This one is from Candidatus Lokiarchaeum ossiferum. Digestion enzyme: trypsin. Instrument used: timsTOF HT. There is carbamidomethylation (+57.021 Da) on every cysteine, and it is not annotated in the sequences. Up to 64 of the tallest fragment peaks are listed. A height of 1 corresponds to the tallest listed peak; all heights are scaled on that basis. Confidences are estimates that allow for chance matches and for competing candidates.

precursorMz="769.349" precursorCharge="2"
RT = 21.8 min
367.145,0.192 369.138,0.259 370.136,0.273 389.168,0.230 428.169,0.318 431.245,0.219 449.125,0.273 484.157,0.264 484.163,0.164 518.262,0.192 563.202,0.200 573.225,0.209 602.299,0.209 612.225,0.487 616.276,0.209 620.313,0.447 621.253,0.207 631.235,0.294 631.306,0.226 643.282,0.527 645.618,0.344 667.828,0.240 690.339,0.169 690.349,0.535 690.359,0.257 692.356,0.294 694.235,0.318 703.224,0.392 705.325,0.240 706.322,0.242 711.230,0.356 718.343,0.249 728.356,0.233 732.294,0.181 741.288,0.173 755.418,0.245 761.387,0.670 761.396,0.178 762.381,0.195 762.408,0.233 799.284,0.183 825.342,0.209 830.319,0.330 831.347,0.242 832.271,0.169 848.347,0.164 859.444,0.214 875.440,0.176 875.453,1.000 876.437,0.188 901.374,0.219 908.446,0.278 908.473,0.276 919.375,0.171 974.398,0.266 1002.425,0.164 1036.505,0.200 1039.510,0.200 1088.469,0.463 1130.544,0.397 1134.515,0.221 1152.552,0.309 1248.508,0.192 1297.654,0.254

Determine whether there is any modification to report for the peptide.
Modifications to report: none.

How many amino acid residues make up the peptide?
The peptide is 13 residues long.

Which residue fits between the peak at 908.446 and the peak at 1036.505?
Difference 128.059, in line with glutamine (Q) (residue mass 128.059).

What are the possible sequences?
EEQDQFAATSQQR
Confidence: 99%
Next best: none

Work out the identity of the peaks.
* 369.138 = b3-H2O
* 431.245 = y3
* 484.163 = b4-H2O
* 518.262 = y4
* 602.299 = y5-NH3
* 612.225 = b5-H2O
* 631.306 = y11-H2O 2+
* 690.349 = y6
* 761.387 = y7
* 830.319 = b7-H2O
* 848.347 = b7
* 901.374 = b8-H2O
* 908.446 = y8
* 919.375 = b8
* 1002.425 = b9-H2O
* 1036.505 = y9
* 1134.515 = y10-NH3

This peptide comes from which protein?
3-ketoacyl-CoA thiolase (NEF87_002392, A0ABY6HTA3), residues 173 to 185.

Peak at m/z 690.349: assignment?
Ion y6 is the peak at m/z 690.349: the last 6 residues (ATSQQR), charge 1+.